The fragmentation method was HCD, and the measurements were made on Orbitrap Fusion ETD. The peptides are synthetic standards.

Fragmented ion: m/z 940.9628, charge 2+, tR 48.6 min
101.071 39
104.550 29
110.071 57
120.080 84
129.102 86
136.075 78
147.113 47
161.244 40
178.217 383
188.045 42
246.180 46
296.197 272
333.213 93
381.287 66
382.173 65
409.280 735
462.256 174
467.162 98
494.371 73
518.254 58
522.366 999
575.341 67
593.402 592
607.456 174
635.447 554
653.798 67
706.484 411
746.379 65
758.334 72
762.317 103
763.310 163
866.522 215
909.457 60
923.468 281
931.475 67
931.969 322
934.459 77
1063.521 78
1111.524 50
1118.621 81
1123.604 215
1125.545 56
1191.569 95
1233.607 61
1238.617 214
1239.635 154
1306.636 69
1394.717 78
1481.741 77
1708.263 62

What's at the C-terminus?
Lysine, i.e. K.

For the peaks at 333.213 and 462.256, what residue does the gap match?
The distance between the peaks is 129.043, which fits the residue mass of glutamate (E), 129.043.

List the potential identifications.
* PGSGTSGVDSLSNFIESVK	99%

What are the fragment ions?
m/z 147.113: y1
m/z 246.180: y2
m/z 333.213: y3
m/z 462.256: y4
m/z 575.341: y5
m/z 923.468: y8
m/z 1123.604: y10
m/z 1238.617: y11
m/z 1394.717: y13
m/z 1481.741: y14
m/z 758.334: b9
m/z 129.102: y1-H2O
m/z 382.173: b5-H2O
m/z 931.969: precursor-H2O 2+
m/z 120.080: imm(F)
m/z 1239.635: y11 isotope